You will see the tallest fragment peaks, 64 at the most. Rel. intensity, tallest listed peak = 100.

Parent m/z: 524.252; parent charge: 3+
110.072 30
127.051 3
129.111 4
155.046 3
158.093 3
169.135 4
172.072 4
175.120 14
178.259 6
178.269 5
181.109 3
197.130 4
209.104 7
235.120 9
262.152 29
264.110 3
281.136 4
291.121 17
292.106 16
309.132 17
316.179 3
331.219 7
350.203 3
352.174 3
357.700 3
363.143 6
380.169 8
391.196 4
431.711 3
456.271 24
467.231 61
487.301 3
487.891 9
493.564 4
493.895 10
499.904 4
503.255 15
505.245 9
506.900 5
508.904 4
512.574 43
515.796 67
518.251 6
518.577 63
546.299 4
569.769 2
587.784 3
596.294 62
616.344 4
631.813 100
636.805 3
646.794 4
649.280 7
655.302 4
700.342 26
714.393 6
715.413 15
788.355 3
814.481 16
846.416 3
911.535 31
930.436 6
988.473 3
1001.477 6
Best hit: GNHAWSLREEESR
Confidence: 99%
PTMs: none
Monoisotopic mass: 1569.7284 Da
Cleavages seen: 9 of 12
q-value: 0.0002
Protein's organism: Rhizobium etli
Measured neutral mass: 1569.734 Da
Peak labels: y1 +R = 175.120 | y2 +S = 262.152 | y3 +E = 391.196 | y5 +EE = 649.280 | y8^2+ +SLR = 503.255 | y9^2+ +W = 596.294 | y10^2+ +A = 631.813 | y11^2+ +H = 700.342 | y11^3+ = 467.231 | y12^3+ +N = 505.245 | b2 +GN = 172.072 | b3 +H = 309.132 | b4 +A = 380.169 | b11^2+ = 655.302 | y1-NH3 = 158.093 | y6-NH3 = 788.355 | y8-NH3 = 988.473 | y9-NH3^2+ = 587.784 | b2-NH3 = 155.046 | b3-H2O = 291.121 | b3-NH3 = 292.106 | b4-NH3 = 363.143 | b11-NH3^2+ = 646.794 | a3 = 281.136 | a4 = 352.174 | p-H2O^3+ = 518.251 | p-NH3^3+ = 518.577 | int. HA-CO = 181.109 | int. HA = 209.104 | imm H = 110.072

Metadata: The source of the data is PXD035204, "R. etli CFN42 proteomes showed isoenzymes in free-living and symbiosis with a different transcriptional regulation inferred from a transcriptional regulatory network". The sample was obtained from Rhizobium etli CFN 42. The sample was digested using trypsin. MS/MS on LTQ, fragmentation by HCD.